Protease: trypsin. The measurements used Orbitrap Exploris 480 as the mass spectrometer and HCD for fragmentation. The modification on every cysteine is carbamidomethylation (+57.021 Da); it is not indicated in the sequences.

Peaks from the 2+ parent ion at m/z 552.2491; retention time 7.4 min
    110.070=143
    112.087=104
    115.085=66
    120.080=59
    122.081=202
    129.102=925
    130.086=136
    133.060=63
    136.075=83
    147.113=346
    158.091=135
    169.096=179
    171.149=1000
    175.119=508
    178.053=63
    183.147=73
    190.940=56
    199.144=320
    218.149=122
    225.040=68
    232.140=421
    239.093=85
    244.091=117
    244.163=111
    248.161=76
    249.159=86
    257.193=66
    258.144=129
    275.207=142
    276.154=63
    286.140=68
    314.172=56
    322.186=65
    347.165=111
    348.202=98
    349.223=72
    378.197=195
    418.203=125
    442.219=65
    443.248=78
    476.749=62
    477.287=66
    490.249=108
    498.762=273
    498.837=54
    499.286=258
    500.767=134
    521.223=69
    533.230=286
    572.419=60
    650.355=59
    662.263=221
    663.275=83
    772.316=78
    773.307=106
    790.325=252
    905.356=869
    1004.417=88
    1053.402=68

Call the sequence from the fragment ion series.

The neutral mass of the precursor (m/z 552.2491, 2+) is 1102.484 Da.

y ladder, starting at 19.018 for water plus a proton, read from the C-terminus:
y1 175.119: +156.101 = R
y2 232.140: +57.021 = G
y3 347.165: +115.025 = D
y4 418.203: +71.038 = A
y5 533.230: +115.027 = D
y6 662.263: +129.033 = E
y7 790.325: +128.062 = Q
y8 905.356: +115.031 = D
y9 1004.417: +99.061 = V
Interval from the last y ion to the full peptide (MH+): 99.07 = V

For the b series, read from the N-terminus and start from a proton (1.007):
b2 199.144: +198.137 = possibly V + V
b3 314.172: +115.028 = D

Answer: the peptide is VVDQEDADGR, with calculated mass 1102.489 Da.

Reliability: 99%
Fragment assignments: 175.119 y1 +R, 232.140 y2 +G, 347.165 y3 +D, 418.203 y4 +A, 533.230 y5 +D, 662.263 y6 +E, 790.325 y7 +Q, 905.356 y8 +D, 1004.417 y9 +V, 199.144 b2 +VV, 314.172 b3 +D, 158.091 y1-NH3, 772.316 y7-H2O, 773.307 y7-NH3, 171.149 a2, 244.091 internal-DQ, 112.087 imm(R-NH3)